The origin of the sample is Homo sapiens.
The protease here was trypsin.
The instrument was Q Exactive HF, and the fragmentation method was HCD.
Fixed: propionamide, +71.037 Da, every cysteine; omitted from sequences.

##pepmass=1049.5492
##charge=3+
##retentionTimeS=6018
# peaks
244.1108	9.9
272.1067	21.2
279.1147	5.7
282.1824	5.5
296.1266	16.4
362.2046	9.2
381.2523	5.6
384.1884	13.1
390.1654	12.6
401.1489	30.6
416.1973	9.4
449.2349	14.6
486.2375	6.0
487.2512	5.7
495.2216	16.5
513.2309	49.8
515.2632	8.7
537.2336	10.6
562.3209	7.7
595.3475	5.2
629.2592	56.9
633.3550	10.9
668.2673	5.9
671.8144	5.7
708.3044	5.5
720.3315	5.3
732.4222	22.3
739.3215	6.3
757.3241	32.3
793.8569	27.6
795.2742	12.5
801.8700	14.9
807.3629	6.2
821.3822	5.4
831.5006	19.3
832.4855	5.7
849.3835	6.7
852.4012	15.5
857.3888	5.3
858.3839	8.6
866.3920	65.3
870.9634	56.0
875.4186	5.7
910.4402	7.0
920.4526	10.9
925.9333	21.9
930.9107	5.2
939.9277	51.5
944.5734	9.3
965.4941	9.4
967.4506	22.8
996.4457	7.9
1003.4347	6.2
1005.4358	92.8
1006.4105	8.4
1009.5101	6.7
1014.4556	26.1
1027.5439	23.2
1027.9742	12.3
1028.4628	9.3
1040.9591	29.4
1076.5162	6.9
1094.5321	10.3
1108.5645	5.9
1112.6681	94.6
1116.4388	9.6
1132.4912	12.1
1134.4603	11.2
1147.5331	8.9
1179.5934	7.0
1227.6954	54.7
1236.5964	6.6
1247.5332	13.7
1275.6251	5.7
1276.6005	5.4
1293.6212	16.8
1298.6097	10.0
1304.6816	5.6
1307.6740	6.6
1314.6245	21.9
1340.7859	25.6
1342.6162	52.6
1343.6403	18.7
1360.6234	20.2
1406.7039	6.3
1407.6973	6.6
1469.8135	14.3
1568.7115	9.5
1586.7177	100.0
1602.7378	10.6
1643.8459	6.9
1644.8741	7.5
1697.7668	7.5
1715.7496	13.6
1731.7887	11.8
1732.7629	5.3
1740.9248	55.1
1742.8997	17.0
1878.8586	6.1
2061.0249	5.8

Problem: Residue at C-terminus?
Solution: Lysine (K).

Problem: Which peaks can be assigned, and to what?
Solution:
| m/z | ion |
|---|---|
| 1112.6681 | y11 |
| 629.2592 | internal-PCEID |
| 870.9634 | y16++ |
| 1740.9248 | y16 |
| 1227.6954 | y12 |
| 401.1489 | internal-PCE |
| 1340.7859 | y13 |
| 732.4222 | y7 |
| 831.5006 | y8 |
| 1293.6212 | b13 |
| 449.2349 | y4 |
| 1469.8135 | y14 |
| 920.4526 | b8 |
| 633.3550 | y6 |
| 1094.5321 | b10 |
| 416.1973 | b4 |
| 944.5734 | y9 |
| 362.2046 | y3 |
| 1147.5331 | b11-H2O |
| 515.2632 | b5 |
| 562.3209 | y5 |
| 1076.5162 | b10-H2O |
| 1643.8459 | y15 |
| 1407.6973 | b14 isotope |
| 1236.5964 | b12 |
| 1307.6740 | y25-H2O++ |
| 1406.7039 | b14 |
| 807.3629 | b7 |
| 1275.6251 | b13-H2O |
| 381.2523 | internal-PALV |
| 282.1824 | internal-PAL |
| 1276.6005 | b13-NH3 |

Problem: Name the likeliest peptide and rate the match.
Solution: VAMNVYELSSAAGLPCEIDPALVVALSSQK (secure, 99%)

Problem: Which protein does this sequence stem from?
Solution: Nck-associated protein 1 (NCKAP1, Q9Y2A7), residues 954 to 983.

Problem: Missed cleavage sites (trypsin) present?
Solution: No missed sites.

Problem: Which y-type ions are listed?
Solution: y3, y4, y5, y6, y7, y8, y9, y11, y12, y13, y14, y15 and y16.